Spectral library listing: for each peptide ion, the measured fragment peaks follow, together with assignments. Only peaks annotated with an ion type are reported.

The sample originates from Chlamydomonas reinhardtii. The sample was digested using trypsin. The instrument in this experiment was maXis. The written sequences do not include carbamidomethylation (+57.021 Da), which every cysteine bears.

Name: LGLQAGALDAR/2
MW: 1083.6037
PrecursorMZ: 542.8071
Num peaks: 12
158.09 14 y1-NH3
171.11 27 b2
246.16 97 y2
284.20 14 b3
361.18 22 y3
474.27 25 y4
545.31 12 y5
602.32 92 y6
673.36 100 y7
784.39 17 y8-NH3
801.42 47 y8
971.52 18 y10
Confidence: 0.99

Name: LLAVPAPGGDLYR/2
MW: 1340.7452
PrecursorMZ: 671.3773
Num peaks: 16
175.12 16 y1
199.18 20 a2
227.18 59 b2
268.16 8 internal-AVP
298.21 41 b3
327.13 11 internal-PGGD
389.20 15 y7 2+
451.26 18 y3
473.24 4 y9 2+
548.28 5 y4-H2O
623.31 10 y5
680.33 5 y6
760.35 6 y7-NH3
777.39 23 y7
848.42 9 y8
945.48 100 y9
Confidence: 0.99

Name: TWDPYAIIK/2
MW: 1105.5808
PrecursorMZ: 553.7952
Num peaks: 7
260.14 49 a2
260.20 28 y2
403.15 10 b3
444.31 19 y4
607.38 9 y5
704.44 100 y6
819.46 19 y7
Confidence: 0.99

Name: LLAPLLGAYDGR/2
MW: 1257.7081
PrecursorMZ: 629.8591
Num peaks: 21
158.09 8 y1-NH3
183.15 49 internal-PL-CO
199.18 55 a2
211.14 50 internal-PL
215.11 12 y2-NH3
227.18 28 b2
232.14 58 y2
282.18 7 internal-LAP
298.21 7 b3
330.15 7 y3-NH3
452.29 6 internal-PLLGA
481.26 26 y9 2+
510.23 14 y4
581.26 7 y5
620.28 10 y6-H2O
638.29 100 y6
751.37 82 y7
864.46 24 y8
944.50 7 y9-NH3
961.51 66 y9
1032.54 21 y10
Confidence: 0.99